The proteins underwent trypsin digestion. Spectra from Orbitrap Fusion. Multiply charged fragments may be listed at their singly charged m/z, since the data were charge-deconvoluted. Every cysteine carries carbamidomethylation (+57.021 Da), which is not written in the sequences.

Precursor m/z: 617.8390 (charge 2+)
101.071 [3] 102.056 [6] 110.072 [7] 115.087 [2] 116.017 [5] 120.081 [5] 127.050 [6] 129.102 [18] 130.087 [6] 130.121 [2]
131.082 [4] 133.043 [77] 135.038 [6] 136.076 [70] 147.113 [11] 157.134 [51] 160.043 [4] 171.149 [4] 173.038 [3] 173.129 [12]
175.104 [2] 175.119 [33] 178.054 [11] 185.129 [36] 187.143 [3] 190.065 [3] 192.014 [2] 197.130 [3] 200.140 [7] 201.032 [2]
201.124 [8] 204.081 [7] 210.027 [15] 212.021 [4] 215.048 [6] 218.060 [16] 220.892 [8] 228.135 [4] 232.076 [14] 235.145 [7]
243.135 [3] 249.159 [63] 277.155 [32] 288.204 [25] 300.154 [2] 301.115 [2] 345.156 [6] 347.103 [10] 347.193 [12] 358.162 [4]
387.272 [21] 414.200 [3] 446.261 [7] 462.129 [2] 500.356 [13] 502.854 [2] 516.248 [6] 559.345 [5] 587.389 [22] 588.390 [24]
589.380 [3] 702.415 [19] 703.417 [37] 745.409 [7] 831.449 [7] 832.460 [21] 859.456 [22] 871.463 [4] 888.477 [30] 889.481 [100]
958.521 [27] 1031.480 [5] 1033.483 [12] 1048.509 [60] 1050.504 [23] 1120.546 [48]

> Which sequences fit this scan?
LYVNGELVAEK, probability 99%

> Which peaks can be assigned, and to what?
immonium E = 102.056, y1-H2O+ = 129.102, y1-NH3+ = 130.087, immonium Y = 136.076, y1+ = 147.113, a2+ = 249.159, b2+ = 277.155, int(GEL) = 300.154, int(NGE) = 301.115, y3+ = 347.193, int(NGEL) = 414.200, y4+ = 446.261, y5+ = 559.345, y7+ = 745.409, y8+ = 859.456, b8-NH3+ = 871.463, b8+ = 888.477, y9+ = 958.521

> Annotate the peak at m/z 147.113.
Identity of m/z 147.113: y1+ - the last residue (K), charge 1+.

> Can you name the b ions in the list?
b2 and b8.

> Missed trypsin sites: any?
Missed cleavages: none.